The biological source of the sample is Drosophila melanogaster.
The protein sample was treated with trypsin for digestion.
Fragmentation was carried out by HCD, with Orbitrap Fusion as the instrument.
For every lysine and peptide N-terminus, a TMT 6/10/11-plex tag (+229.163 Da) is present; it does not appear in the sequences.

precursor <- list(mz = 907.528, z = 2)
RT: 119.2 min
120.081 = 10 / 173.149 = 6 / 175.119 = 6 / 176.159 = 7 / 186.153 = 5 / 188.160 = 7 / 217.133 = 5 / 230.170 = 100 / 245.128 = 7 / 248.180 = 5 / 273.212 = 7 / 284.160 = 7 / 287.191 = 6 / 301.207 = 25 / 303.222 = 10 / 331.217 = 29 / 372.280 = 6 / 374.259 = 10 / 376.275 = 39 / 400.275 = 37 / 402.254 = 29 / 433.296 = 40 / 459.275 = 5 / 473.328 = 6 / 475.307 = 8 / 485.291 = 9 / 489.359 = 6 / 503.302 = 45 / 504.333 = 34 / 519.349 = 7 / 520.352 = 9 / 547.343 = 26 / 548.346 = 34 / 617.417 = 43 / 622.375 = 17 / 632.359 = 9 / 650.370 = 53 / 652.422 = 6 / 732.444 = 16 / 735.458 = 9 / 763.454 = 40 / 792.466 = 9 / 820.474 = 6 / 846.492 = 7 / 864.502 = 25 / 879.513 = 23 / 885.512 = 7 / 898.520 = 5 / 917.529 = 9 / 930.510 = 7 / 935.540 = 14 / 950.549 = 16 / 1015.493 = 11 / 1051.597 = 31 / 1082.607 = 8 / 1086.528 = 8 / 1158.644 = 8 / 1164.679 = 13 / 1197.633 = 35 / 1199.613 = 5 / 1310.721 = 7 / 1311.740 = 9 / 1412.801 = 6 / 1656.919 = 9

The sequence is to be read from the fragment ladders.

From precursor m/z 907.528 and charge 2+, the neutral mass comes to 1813.041 Da.

y series (read from the C-terminus; start 19.018, water plus a proton):
y1 376.275: +357.257 = K(+229.16)
y2 433.296: +57.021 = G
y3 504.333: +71.037 = A
y4 617.417: +113.084 = L/I
y5 732.444: +115.027 = D
y6 879.513: +147.069 = F
y7 950.549: +71.036 = A
y8 1051.597: +101.048 = T
y9 1164.679: +113.082 = L/I
y10 1311.740: +147.061 = F
y11 1412.801: +101.061 = T
From the final y ion to the whole peptide (MH+): 401.25 = a gap consistent with A + T, after taking off the terminal +229.16

Start at 1.007 (a proton) and follow the b series from the N-terminus:
b1 331.217: +330.210 = T with the terminal +229.16
b2 402.254: +71.037 = A
b3 503.302: +101.048 = T
b4 650.370: +147.068 = F
b5 763.454: +113.084 = L/I
b6 864.502: +101.048 = T
b7 935.540: +71.038 = A
b8 1082.607: +147.067 = F
b9 1197.633: +115.026 = D
b10 1310.721: +113.088 = L/I
From the last b ion to the whole peptide (MH+, less water): 485.32 = a gap consistent with K(+229.16) + Q

The spectrum is assigned to TATFITAFDIAGK, calculated mass 1813.039 Da. The steps do not tell L from I, so the letters chosen there are not shown by the ladders.

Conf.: high, 99%
Matched peaks:
230.17  tag ion
650.37  b4
503.30  b3
617.42  y4
763.45  b5
433.30  y2
376.28  y1
1197.63  b9
504.33  y3
1051.60  y8
331.22  b1
402.25  b2
864.50  b6
879.51  y6
622.38  a4
732.44  y5
950.55  y7
935.54  b7
1164.68  y9
303.22  a1
120.08  F immonium
374.26  a2
632.36  b4-H2O
485.29  b3-H2O
917.53  b7-H2O
735.46  a5
1311.74  y10
1082.61  b8
475.31  a3
1310.72  b10
846.49  b6-H2O
1412.80  y11
898.52  prec-H2O(2+)